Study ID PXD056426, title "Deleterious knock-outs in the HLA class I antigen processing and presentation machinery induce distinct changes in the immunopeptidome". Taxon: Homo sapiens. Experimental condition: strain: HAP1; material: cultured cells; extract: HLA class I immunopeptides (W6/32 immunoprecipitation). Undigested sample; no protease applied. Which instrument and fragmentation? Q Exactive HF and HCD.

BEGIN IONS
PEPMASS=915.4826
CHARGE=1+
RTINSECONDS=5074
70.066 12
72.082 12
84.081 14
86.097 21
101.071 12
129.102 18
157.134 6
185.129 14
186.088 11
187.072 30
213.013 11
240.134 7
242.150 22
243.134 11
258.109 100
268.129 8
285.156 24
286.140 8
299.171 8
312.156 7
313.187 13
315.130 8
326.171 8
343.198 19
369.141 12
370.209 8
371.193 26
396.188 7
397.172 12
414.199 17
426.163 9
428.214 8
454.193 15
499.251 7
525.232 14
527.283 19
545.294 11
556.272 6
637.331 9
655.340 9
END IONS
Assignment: GEALQGVEL
Conf.: 99%
Molecular formula: C39H66N10O15 | Calculated mass: 914.4709 Da | Error: +4.8 ppm | Bond coverage: 6 of 8 | Species: Homo sapiens
Peak annotations: {"Imm-V": 72.082, "Imm-L/I": 86.097, "Imm-Q": 101.071, "int(AL-CO)": 157.134, "int(AL)": 185.129, "int(QG)": 186.088, "b2": 187.072, "int(LQ)": 242.150, "y2-H2O": 243.134, "b3": 258.109, "int(GVE-H2O)": 268.129, "int(QGV)": 285.156, "int(GVE)": 286.140, "int(LQG)": 299.171, "int(ALQ)": 313.187, "a4": 343.198, "int(ALQG)": 370.209, "b4": 371.193, "int(QGVE)": 414.199, "b5": 499.251, "y5-H2O": 527.283, "y5": 545.294, "b6": 556.272, "b7-H2O": 637.331, "b7": 655.340}